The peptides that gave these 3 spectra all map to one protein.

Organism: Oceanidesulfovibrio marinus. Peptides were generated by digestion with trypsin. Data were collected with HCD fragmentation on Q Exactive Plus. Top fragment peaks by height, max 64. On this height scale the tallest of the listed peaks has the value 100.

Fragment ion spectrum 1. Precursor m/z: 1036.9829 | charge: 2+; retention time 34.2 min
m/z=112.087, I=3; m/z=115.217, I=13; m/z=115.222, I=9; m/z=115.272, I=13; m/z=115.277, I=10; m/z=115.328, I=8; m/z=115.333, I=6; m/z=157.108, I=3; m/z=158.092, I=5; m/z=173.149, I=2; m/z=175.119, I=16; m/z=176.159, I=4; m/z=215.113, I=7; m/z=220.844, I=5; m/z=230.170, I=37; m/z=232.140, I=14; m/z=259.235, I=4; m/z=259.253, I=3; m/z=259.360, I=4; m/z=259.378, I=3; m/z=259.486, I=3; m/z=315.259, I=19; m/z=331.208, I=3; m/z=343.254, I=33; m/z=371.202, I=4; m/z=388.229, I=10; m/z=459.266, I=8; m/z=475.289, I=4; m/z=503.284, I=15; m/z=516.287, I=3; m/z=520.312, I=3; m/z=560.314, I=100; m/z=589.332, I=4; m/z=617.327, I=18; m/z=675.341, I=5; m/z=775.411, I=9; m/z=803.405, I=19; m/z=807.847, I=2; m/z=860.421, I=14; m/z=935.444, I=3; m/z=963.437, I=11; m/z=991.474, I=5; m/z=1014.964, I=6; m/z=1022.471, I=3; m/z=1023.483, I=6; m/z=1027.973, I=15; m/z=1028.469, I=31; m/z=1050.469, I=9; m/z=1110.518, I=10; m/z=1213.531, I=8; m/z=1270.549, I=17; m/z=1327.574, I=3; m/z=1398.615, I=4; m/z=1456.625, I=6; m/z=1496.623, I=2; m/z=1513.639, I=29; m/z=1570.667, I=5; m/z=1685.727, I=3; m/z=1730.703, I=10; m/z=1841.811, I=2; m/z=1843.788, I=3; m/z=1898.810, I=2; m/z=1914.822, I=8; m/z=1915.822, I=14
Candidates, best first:
  [TMT6plex]-LC[Carbamidomethyl]NWC[Carbamidomethyl]SYGGADTAGVGR | 0.99
Peak labels: 560.314 = y6, 230.170 = cleaved tag, 343.254 = b1, 1028.469 = prec-NH3(2+), 1513.639 = b11, 803.405 = b4, 315.259 = a1, 617.327 = b3, 1270.549 = b8, 175.119 = y1, 1027.973 = prec-H2O(2+), 503.284 = b2, 860.421 = y10, 232.140 = y2, 963.437 = b5, 388.229 = y4, 1110.518 = y12, 1730.703 = y16, 775.411 = a4, 1050.469 = b6, 1213.531 = b7, 459.266 = y5, 215.113 = y2-NH3, 1456.625 = y14, 1023.483 = y11, 1570.667 = y15, 675.341 = y7, 158.092 = y1-NH3, 589.332 = a3, 475.289 = a2, 1398.615 = b10, 371.202 = y4-NH3, 157.108 = y1-H2O, 935.444 = a5, 331.208 = y3, 1685.727 = b13, 112.087 = R-NH3 immonium, 1327.574 = b9, 1022.471 = a6, 1841.811 = b15, 1496.623 = b11-NH3

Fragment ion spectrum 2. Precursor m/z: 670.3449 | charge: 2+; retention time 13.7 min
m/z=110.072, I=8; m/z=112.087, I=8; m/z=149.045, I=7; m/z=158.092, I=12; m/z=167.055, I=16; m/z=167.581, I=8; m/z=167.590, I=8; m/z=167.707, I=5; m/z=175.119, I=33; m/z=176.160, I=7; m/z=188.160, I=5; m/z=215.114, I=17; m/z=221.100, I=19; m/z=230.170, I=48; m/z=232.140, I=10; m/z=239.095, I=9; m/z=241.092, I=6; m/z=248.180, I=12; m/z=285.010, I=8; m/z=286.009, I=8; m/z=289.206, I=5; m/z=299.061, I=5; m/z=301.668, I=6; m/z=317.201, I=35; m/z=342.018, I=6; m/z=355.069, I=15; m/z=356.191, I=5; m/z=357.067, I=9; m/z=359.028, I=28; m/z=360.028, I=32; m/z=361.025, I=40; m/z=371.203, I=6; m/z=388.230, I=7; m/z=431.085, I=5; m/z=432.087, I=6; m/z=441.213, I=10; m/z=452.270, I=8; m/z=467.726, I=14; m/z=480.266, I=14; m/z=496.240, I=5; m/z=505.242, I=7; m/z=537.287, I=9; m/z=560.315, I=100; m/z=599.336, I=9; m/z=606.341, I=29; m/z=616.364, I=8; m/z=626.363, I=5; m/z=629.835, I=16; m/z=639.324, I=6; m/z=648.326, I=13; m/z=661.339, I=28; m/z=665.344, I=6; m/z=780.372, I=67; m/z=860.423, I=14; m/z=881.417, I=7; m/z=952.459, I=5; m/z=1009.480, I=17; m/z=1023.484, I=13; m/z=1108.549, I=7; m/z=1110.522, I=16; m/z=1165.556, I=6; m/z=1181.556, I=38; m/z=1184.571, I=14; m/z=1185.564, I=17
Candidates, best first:
  [TMT6plex]-SYGGADTAGVGR | 0.99
Peak labels: 560.315 = y6, 780.372 = b6, 230.170 = cleaved tag, 317.201 = b1, 175.119 = y1, 661.339 = prec-H2O(2+), 1009.480 = b9, 215.114 = y2-NH3, 480.266 = b2, 860.423 = y10, 1023.484 = y11, 158.092 = y1-NH3, 232.140 = y2, 537.287 = b3, 452.270 = a2, 112.087 = R-NH3 immonium, 881.417 = b7, 388.230 = y4, 1108.549 = b10, 1165.556 = b11, 371.203 = y4-NH3, 665.344 = b5, 289.206 = a1, 952.459 = b8

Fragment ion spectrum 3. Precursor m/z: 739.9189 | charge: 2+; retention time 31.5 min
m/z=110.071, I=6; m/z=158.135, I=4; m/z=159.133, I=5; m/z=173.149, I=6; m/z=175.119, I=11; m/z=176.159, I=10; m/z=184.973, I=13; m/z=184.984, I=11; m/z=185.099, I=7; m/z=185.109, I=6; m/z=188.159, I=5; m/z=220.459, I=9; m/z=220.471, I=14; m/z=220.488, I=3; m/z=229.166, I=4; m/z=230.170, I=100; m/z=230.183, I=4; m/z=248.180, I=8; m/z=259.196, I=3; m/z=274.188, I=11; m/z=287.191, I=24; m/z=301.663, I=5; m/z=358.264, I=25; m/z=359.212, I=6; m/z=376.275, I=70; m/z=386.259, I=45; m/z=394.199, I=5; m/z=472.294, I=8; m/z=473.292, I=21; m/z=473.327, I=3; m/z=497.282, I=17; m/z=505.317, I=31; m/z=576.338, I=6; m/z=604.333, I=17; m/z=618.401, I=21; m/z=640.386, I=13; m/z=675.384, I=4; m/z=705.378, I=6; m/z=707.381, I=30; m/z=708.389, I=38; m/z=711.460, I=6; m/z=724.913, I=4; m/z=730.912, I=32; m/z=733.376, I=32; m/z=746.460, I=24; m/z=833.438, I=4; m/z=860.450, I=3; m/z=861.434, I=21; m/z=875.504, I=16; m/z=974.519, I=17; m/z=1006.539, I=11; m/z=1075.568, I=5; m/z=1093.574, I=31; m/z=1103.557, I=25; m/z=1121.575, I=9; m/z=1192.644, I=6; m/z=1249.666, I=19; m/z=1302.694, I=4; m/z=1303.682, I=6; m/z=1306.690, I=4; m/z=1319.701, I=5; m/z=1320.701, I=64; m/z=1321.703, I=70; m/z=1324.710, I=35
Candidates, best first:
  [TMT6plex]-GVSMEQLEK[TMT6plex] | 0.99
Peak labels: 230.170 = cleaved tag, 376.275 = y1, 386.259 = b2, 730.912 = prec-H2O(2+), 733.376 = b5, 505.317 = y2, 1093.574 = y7, 358.264 = a2, 1103.557 = b8, 287.191 = b1, 746.460 = y4, 618.401 = y3, 861.434 = b6, 473.292 = b3, 974.519 = b7, 604.333 = b4, 875.504 = y5, 1006.539 = y6, 576.338 = a4, 1192.644 = y8, 705.378 = a5, 1075.568 = y7-H2O, 833.438 = a6, 259.196 = a1

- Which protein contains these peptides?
  Hydrogenase iron-sulfur subunit (DQK91_21725, A0A6P1ZBX7).

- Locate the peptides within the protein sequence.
  LCNWCSYGGADTAGVGR (15-31), SYGGADTAGVGR (20-31), GVSMEQLEK (139-147).

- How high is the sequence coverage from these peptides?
  26 out of 171 residues (15%).